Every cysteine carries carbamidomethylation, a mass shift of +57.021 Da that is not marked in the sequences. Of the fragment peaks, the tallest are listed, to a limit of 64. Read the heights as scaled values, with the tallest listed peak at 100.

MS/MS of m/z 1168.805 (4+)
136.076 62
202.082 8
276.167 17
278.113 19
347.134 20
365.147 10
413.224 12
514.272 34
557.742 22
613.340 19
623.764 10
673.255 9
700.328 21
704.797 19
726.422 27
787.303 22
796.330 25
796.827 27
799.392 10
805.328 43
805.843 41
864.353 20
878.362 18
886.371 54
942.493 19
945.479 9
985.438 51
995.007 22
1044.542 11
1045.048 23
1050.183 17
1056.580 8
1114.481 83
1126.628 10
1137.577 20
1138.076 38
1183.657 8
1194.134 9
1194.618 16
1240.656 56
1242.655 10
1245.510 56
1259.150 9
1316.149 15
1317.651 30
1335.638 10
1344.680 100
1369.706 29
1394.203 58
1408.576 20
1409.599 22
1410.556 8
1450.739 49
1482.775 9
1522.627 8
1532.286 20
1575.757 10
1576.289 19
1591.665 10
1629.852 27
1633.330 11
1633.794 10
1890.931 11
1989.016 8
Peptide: DYQHENVVEMYNSYLVGDELWVVMEFLEGGALTDIVTHTR (99%)
Explained intensity: 81% | Bond coverage: 30 of 39 | Protein: Serine/threonine-protein kinase PAK 4 (PAK4, O96013) | Species: Homo sapiens | Observed mass: 4671.191 Da
What each peak is: 1344.680 -> y24++, 1114.481 -> b9, 136.076 -> imm. Y, 1394.203 -> y25++, 1240.656 -> y12, 1245.510 -> b10, 886.371 -> b7, 985.438 -> b8, 1450.739 -> y26++, 805.328 -> b13++, 1138.076 -> y20++ M+1, 514.272 -> y4, 1369.706 -> y13, 796.827 -> b13-NH3++, 726.422 -> y6, 1629.852 -> y15, 796.330 -> b13-H2O++, 1045.048 -> y19++ M+1, 995.007 -> y18++, 787.303 -> b6, 557.742 -> b9++, 1408.576 -> b11, 1532.286 -> y27++, 1137.577 -> y20++, 347.134 -> internal YNS-H2O, 704.797 -> b11++, 942.493 -> y8, 278.113 -> internal YN, 613.340 -> y5, 878.362 -> b14-NH3++, 276.167 -> y2, 1316.149 -> y23++, 413.224 -> y3, 1044.542 -> y19++, 1126.628 -> y10, 1591.665 -> b13-H2O, 365.147 -> internal YNS, 673.255 -> b5, 1482.775 -> y14, 945.479 -> y17++, 1194.134 -> y21++, 202.082 -> internal NS, 1183.657 -> y11, 1989.016 -> y18, 1522.627 -> b12

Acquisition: Derived from Homo sapiens. The digestion used trypsin. The peptide ions were fragmented by HCD.